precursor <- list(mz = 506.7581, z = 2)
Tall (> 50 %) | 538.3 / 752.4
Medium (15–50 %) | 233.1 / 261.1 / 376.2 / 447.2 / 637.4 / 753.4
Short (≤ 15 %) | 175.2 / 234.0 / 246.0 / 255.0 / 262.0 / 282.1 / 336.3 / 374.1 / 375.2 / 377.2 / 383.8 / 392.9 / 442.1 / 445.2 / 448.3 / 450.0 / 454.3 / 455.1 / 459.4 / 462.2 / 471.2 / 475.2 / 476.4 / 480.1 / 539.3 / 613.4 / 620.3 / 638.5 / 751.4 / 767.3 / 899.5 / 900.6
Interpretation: LFDVYEAR
P(correct): 0.99
Modifications: none
Theoretical neutral mass: 1011.5025 Da
Error: -0.9 ppm
Matched intensity: 84%
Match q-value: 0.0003
Precursor neutral mass: 1011.502 Da
Residues whose order the peaks leave open: none
Explained peaks: 175.2 is y1 +R; 246.0 is y2 +A; 375.2 is y3 +E; 538.3 is y4 +Y; 637.4 is y5 +V; 752.4 is y6 +D; 899.5 is y7 +F; 261.1 is b2 +LF; 376.2 is b3 +D; 475.2 is b4 +V; 767.3 is b6 +YE; 233.1 is a2; 447.2 is a4; 377.2 is b3+i; 539.3 is y4+i; 753.4 is y6+i; 900.6 is y7+i

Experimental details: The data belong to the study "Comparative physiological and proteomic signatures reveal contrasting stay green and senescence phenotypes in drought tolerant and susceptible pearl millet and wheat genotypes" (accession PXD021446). Species in the dataset: Triticum aestivum and [Pennisetum] glaucum subsp. monodii. Sample details: extract: total protein, SDS-PAGE pre-fractionated, in-gel tryptic digest. Proteins were cut into peptides with trypsin. How were the spectra acquired? On LTQ Orbitrap Elite, using CID. Expect fragment mass errors of up to 0.5 m/z.